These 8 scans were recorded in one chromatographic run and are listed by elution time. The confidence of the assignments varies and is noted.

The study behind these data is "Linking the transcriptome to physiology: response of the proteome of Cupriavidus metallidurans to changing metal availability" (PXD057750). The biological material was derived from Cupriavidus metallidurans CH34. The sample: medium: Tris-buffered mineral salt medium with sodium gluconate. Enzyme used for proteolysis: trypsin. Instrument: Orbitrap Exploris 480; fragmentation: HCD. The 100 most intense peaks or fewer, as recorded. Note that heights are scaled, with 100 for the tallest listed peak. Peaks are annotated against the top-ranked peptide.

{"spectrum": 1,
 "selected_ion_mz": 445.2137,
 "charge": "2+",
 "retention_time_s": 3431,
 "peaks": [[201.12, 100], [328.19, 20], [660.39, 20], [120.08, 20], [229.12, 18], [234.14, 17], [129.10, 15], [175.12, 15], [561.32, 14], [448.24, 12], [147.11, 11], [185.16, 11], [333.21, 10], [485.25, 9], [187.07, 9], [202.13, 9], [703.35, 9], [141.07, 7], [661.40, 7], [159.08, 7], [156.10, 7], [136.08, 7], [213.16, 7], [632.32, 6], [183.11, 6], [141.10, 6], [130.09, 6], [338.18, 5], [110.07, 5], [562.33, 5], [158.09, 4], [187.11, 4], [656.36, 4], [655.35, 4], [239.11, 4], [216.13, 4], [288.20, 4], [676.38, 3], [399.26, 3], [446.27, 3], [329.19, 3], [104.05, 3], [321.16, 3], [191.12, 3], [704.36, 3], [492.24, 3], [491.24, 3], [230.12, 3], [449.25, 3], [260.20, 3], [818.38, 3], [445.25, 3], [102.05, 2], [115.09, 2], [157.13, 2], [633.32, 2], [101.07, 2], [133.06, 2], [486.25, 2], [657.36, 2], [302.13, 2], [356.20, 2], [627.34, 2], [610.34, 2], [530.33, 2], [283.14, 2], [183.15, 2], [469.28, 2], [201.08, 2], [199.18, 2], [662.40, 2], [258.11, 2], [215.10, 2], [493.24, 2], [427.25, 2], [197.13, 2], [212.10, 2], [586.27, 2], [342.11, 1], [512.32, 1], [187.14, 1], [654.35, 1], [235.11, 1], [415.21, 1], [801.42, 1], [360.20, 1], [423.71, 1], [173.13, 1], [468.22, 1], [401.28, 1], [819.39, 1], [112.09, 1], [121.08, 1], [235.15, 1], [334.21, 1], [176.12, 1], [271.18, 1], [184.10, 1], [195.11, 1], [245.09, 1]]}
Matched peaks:
y1	175.12
y2	338.18
y3	485.25
y4	632.32
y5	703.35
y6	818.38
b2	187.07
b3	258.11
y1-NH3	158.09
y2-NH3	321.16
y3-NH3	468.22
a2	159.08
imm. R-NH3	112.09
imm. F	120.08
imm. Y	136.08
imm. F M+1	121.08
y1 M+1	176.12
y3 M+1	486.25
y4 M+1	633.32
y5 M+1	704.36
Match: ADAFFYR
Confidence in the match: 99%
Modifications: none
Matched intensity: 20%
Bond coverage: 6 of 6
Source protein: Glycine--tRNA ligase beta subunit (glyS, Q1LR94)
Order taken from the database: none
Likely co-fragmented peptide: DIVIDVSK (2+), giving y1 147.11, b2 229.12, y2 234.14, b3 328.19, y3 333.21, y4 448.24, y5 561.32, y6 660.39

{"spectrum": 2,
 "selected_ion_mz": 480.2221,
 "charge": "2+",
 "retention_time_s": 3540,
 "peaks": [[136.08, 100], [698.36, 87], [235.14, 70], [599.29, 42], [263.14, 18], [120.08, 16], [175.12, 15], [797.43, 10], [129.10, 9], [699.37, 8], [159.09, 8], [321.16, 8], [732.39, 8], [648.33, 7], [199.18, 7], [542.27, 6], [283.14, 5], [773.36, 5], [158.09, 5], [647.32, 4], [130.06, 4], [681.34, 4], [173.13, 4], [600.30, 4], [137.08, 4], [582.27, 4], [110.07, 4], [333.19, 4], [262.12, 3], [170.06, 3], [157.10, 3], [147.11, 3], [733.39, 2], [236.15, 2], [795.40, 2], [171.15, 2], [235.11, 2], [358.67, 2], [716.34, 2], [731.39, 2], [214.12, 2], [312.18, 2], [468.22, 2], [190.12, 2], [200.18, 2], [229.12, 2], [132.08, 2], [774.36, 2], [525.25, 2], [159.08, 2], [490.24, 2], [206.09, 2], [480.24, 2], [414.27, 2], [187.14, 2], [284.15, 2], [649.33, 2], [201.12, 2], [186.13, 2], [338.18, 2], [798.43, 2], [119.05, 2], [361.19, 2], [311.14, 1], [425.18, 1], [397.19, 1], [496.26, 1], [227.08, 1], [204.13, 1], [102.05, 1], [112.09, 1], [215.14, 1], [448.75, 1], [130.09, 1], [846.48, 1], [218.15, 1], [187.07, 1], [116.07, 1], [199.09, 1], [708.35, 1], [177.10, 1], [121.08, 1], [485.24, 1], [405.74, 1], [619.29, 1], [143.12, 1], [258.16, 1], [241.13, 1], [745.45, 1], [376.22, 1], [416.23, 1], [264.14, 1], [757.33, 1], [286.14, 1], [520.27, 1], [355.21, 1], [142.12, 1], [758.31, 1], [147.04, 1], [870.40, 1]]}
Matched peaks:
y1	175.12
y3	490.24
y4	619.29
y5	716.34
y5++	358.67
y6	773.36
y1-NH3	158.09
imm. E	102.05
imm. R-NH3	112.09
imm. W	159.09
y6 M+1	774.36
Match: WGPEWER
Confidence in the match: 90%
Modifications: none
Matched intensity: 8%
Bond coverage: 5 of 6
Source protein: Valine--tRNA ligase (valS, Q1LK19)
Order taken from the database: W5-E6

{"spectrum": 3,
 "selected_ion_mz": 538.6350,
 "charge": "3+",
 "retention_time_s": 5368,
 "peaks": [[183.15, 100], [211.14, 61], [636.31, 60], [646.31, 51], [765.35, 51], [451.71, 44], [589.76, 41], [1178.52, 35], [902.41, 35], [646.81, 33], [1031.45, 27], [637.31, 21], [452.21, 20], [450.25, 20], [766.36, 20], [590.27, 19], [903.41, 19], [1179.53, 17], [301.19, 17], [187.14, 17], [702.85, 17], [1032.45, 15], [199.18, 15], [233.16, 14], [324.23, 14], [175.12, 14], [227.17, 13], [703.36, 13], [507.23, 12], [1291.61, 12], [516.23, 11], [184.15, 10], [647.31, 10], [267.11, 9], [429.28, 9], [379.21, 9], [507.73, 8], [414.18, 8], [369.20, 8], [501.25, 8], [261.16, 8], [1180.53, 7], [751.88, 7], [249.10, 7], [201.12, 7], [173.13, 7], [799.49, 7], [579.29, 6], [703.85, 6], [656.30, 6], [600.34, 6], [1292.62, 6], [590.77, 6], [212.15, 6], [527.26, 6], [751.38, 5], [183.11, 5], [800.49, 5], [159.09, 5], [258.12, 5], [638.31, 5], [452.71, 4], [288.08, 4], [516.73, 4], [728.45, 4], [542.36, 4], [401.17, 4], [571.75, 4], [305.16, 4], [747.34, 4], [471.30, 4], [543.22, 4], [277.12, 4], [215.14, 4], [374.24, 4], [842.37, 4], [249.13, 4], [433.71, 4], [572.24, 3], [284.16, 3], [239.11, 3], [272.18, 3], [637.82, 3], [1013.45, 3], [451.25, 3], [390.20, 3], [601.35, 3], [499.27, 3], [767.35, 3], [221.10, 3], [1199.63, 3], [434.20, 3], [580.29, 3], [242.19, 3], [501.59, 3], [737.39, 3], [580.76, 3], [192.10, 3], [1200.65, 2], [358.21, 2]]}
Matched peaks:
y3	301.19
y4	429.28
y5	542.36
y6	728.45
y7	799.49
y11	1199.63
b2	201.12
b2-H2O	183.11
b3-H2O	284.16
a2	173.13
imm. W	159.09
y7 M+1	800.49
Match: VTTIGDDIAWIKPGK
Confidence in the match: 90%
Modifications: none
Matched intensity: 6%
Bond coverage: 7 of 14
Source protein: Phosphoenolpyruvate carboxykinase [GTP] (pckG, Q1LHC7)
Order taken from the database: V1-T2, T3-I4, G5-I8, P13-K15
Likely co-fragmented peptide: IPIIFEHEGEAGFR (3+), giving y1 175.12, b2 211.14, b3 324.23, y3 379.21, y4 450.25, y5 579.29, y6 636.31, y7 765.35, y8 902.41, y9 1031.45, y10 1178.52, y11 1291.61

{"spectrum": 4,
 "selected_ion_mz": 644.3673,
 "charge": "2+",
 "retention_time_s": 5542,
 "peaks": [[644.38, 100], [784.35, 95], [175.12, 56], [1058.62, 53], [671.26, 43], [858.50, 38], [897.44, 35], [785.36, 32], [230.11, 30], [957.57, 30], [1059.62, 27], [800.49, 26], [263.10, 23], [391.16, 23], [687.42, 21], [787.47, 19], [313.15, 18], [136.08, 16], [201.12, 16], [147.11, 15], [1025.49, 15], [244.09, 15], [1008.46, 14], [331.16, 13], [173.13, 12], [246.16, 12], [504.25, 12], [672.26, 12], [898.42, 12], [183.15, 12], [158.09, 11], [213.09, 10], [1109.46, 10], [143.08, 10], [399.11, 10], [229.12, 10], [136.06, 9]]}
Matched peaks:
y1	175.12
y7	787.47
y8	858.50
y9	957.57
y10	1058.62
b2	230.11
b3	331.16
y1-NH3	158.09
b2-NH3	213.09
b3-H2O	313.15
y10 M+1	1059.62
Match: TQTVASALEVLR
Confidence in the match: 90%
Modifications: none
Matched intensity: 34%
Bond coverage: 5 of 11
Source protein: L-carnitine dehydratase/bile acid-inducible protein (Rmet_2125, Q1LLH2)
Order taken from the database: T1-Q2, S6-L11

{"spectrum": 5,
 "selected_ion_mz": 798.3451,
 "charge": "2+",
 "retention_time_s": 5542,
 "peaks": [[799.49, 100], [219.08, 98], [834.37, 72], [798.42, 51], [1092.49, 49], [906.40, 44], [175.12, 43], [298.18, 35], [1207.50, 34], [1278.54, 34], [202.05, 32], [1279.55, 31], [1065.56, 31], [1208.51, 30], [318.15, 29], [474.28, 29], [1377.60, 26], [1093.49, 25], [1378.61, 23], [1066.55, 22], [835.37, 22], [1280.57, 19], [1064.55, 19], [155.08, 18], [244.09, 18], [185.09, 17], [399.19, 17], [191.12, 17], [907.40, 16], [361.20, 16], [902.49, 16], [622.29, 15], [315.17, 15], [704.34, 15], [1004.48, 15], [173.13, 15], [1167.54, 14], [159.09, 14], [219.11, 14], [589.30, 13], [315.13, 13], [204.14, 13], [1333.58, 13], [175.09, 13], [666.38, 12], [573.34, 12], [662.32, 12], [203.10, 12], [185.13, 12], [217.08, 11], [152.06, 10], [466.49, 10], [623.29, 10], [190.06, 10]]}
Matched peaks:
y1	175.12
y2	361.20
y3	474.28
y5	704.34
y7	906.40
y8	1092.49
y9	1207.50
y10	1278.54
y11	1377.60
b2	219.08
b3	318.15
b2-CH4SO	155.08
imm. W	159.09
y7 M+1	907.40
y8 M+1	1093.49
y9 M+1	1208.51
y10 M+1	1279.55
Match: AM(+15.99)VADWSDDDIWR
Confidence in the match: 99%
Modifications: oxidation on M2
Matched intensity: 42%
Bond coverage: 9 of 12
Source protein: Pyruvate dehydrogenase E1 component (aceE, Q1LP44)
Order taken from the database: A1-M2, S7-D8

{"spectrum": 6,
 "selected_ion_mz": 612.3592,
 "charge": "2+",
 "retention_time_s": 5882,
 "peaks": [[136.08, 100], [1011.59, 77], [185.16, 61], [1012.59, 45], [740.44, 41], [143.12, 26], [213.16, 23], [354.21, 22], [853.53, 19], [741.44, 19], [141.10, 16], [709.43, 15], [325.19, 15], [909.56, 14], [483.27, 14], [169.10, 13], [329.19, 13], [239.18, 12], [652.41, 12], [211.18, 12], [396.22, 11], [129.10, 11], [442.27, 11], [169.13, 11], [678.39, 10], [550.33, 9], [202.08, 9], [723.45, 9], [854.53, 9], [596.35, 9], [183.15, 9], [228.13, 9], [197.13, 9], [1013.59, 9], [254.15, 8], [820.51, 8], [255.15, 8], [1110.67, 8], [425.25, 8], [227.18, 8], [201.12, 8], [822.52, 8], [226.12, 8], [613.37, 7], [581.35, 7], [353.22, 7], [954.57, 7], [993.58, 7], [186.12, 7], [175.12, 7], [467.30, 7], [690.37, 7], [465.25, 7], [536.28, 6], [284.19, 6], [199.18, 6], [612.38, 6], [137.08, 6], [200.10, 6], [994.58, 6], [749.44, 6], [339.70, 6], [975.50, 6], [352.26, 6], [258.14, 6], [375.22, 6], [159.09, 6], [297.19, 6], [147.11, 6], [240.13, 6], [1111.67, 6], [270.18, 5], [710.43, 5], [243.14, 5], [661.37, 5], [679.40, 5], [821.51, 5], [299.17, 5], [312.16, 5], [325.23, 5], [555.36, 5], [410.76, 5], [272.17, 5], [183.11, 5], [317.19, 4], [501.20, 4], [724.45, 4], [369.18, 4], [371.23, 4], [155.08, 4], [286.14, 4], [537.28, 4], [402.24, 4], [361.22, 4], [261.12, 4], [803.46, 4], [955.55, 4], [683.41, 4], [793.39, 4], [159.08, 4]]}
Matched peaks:
y1	175.12
y2	272.17
y4	483.27
y5	596.35
y6	709.43
y7	822.52
y8	909.56
b3	202.08
y2-NH3	255.15
b8-H2O	723.45
b8-H2O M+1	724.45
Match: SGGLSILIPNPR
Confidence in the match: 90%
Modifications: none
Matched intensity: 9%
Bond coverage: 8 of 11
Source protein: Long-chain-fatty-acid--CoA ligase (fadD, Q1LIK6)
Order taken from the database: S1-G3, P9-N10
Likely co-fragmented peptide: IVGTLGQILGPR (2+), giving b2 213.16, b3 270.18, y3 329.19, b4 371.23, y5 555.36, y7 740.44, y8 853.53, y9 954.57, y10 1011.59, y11 1110.67

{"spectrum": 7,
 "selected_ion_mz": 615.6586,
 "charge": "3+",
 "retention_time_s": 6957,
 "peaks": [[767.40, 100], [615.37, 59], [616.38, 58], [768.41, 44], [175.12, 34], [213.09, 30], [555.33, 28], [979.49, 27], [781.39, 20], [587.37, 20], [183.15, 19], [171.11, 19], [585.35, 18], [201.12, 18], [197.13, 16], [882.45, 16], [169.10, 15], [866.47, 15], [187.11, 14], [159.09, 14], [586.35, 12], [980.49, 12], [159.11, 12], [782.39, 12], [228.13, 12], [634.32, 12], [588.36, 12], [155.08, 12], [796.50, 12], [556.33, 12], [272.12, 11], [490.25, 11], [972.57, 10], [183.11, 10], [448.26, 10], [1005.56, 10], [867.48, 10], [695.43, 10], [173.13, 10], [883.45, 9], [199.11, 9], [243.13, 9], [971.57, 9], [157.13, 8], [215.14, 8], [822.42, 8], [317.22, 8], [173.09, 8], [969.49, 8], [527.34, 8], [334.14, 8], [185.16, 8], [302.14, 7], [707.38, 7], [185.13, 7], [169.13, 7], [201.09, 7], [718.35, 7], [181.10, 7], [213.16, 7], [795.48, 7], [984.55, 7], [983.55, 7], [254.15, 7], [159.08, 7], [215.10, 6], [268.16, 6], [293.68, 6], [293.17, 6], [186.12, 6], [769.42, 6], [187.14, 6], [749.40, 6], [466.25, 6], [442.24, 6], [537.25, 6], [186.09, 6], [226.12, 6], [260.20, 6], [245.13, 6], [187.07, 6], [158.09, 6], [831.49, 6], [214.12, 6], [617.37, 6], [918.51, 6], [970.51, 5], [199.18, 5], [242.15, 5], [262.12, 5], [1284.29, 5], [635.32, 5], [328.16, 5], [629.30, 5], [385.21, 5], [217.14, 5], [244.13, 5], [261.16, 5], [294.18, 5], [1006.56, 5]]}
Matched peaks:
y2	260.20
y3	317.22
y3++	159.11
y4	448.26
y6	634.32
y7	781.39
y8	882.45
y9	979.49
y9++	490.25
b4	442.24
b5	555.33
b7	767.40
b8	866.47
b7-H2O	749.40
int(GLP)	268.16
int(FGE)	334.14
b5 M+1	556.33
y6 M+1	635.32
b7 M+1	768.41
y7 M+1	782.39
b8 M+1	867.48
y8 M+1	883.45
y9 M+1	980.49
Match: RVEGLPDVPTFGEMGLK
Confidence in the match: 99%
Modifications: none
Matched intensity: 33%
Bond coverage: 10 of 16
Source protein: Extra-cytoplasmic Solute Receptor protein (bug, Q1LR19)
Order taken from the database: R1-G4, P6-D7, G12-E13, L16-K17

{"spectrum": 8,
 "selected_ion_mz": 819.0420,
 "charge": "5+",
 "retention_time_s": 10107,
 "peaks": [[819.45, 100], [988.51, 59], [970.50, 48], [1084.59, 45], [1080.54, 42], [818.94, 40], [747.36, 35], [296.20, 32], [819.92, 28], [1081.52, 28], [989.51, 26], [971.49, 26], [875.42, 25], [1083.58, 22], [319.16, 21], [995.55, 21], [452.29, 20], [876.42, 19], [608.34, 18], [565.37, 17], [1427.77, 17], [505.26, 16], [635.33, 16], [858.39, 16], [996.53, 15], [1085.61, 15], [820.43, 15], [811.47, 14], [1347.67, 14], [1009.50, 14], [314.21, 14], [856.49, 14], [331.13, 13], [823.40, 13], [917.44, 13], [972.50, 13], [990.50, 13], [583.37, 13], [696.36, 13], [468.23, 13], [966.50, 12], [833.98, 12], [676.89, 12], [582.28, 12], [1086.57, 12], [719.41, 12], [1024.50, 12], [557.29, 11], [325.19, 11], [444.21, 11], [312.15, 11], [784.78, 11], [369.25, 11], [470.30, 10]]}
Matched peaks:
y3	319.16
y5	505.26
y7	747.36
y8	875.42
y9	988.51
y12	1347.67
b3	314.21
b6	583.37
y8-NH3	858.39
y9-H2O	970.50
y10-H2O	1083.58
b3-H2O	296.20
b6-H2O	565.37
int(VPD)	312.15
int(VLGV)	369.25
y8 M+1	876.42
y9-H2O M+1	971.49
y9-H2O M+2	972.50
y9 M+1	989.51
Match: ITVLGVPDKPGIAYQILGPIADANIDVDMIIQNQSVDGK
Confidence in the match: 60%
Competing matches: something else [40%]